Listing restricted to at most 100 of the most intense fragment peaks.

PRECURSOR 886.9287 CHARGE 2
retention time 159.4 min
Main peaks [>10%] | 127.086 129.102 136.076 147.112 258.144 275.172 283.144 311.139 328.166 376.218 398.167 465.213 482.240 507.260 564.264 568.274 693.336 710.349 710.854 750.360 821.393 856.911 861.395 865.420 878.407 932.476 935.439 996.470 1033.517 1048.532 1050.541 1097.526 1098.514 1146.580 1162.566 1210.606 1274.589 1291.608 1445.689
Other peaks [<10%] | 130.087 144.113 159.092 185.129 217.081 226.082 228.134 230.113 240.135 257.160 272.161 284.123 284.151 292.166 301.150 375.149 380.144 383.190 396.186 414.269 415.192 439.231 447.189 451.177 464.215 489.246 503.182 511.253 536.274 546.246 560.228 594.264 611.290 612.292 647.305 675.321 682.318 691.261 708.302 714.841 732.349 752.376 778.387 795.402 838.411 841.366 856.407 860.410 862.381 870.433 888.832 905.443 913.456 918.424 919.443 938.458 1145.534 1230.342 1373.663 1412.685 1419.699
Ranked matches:
* [Carbamyl]-FYKENLGQGWMTQK, 0.98
Elemental formula: C80H117N21O23S
Calculated mass: 1771.8352 Da
Precursor error: +4.3 ppm
Explained intensity: 56%
Organism: Homo sapiens
Observed mass: 1771.843 Da
Peak assignments:
| m/z | ion |
|---|---|
| 129.102 | y1-H2O |
| 130.087 | y1-NH3 |
| 136.076 | Y immonium |
| 147.112 | y1 |
| 159.092 | W immonium |
| 228.134 | internal NL |
| 230.113 | internal TQ |
| 257.160 | y2-H2O |
| 258.144 | y2-NH3 |
| 275.172 | y2 |
| 292.166 | internal YK |
| 375.149 | internal GWM |
| 376.218 | y3 |
| 465.213 | b3-NH3 |
| 482.240 | b3 |
| 489.246 | y4-H2O |
| 507.260 | y4 |
| 611.290 | b4 |
| 675.321 | y5-H2O |
| 693.336 | y5 |
| 708.302 | b5-NH3 |
| 710.349 | y12²⁺ |
| 710.854 | y12²⁺ M+1 |
| 732.349 | y6-H2O |
| 750.360 | y6 |
| 838.411 | b6 |
| 860.410 | y7-H2O |
| 861.395 | y7-NH3 |
| 878.407 | y7 |
| 918.424 | y8-NH3 |
| 935.439 | y8 |
| 1048.532 | y9 |
| 1145.534 | y10-NH3 |
| 1162.566 | y10 |
| 1274.589 | y11-NH3 |
| 1291.608 | y11 |
| 1419.699 | y12 |

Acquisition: Sample organism: Homo sapiens. The sample: strain: LoVo. The peptides come from proteins digested with trypsin. Fragmentation mode: HCD.